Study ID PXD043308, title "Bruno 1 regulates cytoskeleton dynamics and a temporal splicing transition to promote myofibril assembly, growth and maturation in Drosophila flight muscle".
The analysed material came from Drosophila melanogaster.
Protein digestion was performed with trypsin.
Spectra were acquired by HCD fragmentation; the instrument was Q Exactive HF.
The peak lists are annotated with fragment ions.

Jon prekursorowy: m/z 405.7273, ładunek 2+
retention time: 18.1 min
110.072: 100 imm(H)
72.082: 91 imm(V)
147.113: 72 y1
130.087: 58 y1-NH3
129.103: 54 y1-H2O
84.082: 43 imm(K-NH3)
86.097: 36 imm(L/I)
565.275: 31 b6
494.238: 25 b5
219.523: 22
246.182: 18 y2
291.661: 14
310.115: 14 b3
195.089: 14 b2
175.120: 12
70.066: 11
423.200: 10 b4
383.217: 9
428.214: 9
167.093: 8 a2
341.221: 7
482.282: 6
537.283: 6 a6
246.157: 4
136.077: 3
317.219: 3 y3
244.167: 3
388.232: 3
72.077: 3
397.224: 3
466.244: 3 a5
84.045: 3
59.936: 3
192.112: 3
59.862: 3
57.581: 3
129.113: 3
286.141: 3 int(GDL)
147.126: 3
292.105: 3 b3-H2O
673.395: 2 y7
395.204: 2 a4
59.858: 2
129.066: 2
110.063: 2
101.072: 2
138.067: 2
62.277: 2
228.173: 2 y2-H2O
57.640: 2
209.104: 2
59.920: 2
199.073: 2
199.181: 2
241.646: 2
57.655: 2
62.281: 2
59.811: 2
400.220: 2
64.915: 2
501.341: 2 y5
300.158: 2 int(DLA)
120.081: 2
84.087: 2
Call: HGDLAAVK [0.99]
Modifications: none
Chemical formula: C35H59N11O11
Precursor error: +0.6 ppm
Bonds covered: 7 of 7
Protein: Leucine-rich PPR motif-containing protein, mitochondrial (bsf, Q9VJ86)
Residues: 258-265
Taxon: Drosophila melanogaster
Observed mass: 809.440 Da